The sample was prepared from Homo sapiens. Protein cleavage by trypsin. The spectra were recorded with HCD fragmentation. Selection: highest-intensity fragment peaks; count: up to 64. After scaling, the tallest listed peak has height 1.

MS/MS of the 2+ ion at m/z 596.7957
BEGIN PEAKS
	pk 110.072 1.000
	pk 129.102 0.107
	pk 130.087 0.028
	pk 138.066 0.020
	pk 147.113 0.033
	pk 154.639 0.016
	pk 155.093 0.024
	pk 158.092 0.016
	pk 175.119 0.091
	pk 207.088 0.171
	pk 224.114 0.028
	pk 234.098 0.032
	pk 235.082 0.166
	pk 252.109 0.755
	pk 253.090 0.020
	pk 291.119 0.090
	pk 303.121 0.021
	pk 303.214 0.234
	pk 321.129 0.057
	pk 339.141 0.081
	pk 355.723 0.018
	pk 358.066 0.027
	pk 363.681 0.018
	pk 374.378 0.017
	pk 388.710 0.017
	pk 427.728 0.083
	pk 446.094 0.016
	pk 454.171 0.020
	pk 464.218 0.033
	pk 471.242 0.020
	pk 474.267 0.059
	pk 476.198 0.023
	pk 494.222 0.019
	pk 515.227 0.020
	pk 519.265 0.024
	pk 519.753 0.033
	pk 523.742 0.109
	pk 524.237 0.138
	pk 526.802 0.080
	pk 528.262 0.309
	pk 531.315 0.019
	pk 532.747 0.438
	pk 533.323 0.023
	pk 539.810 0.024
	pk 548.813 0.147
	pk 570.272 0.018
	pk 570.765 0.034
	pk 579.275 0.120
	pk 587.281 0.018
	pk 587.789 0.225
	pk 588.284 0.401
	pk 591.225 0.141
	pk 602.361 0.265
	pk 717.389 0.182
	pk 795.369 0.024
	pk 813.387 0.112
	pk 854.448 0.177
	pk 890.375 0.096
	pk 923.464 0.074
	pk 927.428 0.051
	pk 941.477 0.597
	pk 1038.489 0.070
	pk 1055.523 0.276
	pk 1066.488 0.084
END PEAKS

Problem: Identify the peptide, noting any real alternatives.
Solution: HNSHDALDRK (near certain, 99%)

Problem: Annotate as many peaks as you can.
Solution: 147.113 (y1), 303.214 (y2), 602.361 (y5), 717.389 (y6), 854.448 (y7), 427.728 (y7 2+), 941.477 (y8), 471.242 (y8 2+), 1055.523 (y9), 528.262 (y9 2+), 252.109 (b2), 339.141 (b3), 476.198 (b4), 591.225 (b5), 890.375 (b8), 523.742 (b9 2+), 129.102 (y1-H2O), 130.087 (y1-NH3), 923.464 (y8-H2O), 1038.489 (y9-NH3), 519.753 (y9-NH3 2+), 234.098 (b2-H2O), 235.082 (b2-NH3), 321.129 (b3-H2O), 515.227 (b9-NH3 2+), 224.114 (a2), 587.789 (precursor-H2O 2+), 588.284 (precursor-NH3 2+), 454.171 (int. NSHD), 110.072 (imm(H))

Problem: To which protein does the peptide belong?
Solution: Sciellin (SCEL, O95171), residues 66 to 75.

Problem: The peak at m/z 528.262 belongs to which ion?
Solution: mz=528.262; ion=y9 2+; description=the last 9 residues (NSHDALDRK), charge 2+

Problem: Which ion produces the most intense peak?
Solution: The peak at m/z 110.072 is imm(H): the immonium ion of histidine.

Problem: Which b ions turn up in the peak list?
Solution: b2, b3, b4, b5, b8 and b9.